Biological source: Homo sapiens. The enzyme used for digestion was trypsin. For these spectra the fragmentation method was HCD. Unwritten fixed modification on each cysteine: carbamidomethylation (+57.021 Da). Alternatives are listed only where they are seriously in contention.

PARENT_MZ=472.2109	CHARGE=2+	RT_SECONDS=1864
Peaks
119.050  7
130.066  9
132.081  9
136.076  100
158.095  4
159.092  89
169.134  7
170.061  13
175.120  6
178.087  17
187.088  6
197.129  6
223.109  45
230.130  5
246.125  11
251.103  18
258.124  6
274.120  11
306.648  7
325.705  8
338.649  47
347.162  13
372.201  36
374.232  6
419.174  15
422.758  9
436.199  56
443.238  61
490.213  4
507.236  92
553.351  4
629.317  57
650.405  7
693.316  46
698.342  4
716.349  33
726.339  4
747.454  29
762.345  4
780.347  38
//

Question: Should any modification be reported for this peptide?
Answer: Yes, oxidation on M6.

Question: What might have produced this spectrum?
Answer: YSWAGM[+15.9949]GR [99%]

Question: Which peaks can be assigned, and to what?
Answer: {"y1": 175.12, "y4": 436.20, "y5": 507.24, "y6": 693.32, "y6^2": 347.16, "y7": 780.35, "b2": 251.10, "y1-17": 158.10, "y4-64": 372.20, "y5-64": 443.24, "y6-64": 629.32, "y6-17^2": 338.65, "y7-64": 716.35, "y7-18": 762.35, "b3-18": 419.17, "b4-18": 490.21, "a2": 223.11, "internal-WA-28": 230.13, "internal-SW-28": 246.13, "internal-WA": 258.12, "internal-SW": 274.12, "immonium Y": 136.08, "immonium W": 159.09}

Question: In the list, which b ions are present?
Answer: b2.

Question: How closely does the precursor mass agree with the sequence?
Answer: theoretical_mz=472.2082; error=+5.8 ppm.

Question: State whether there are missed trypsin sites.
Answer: Count: 0.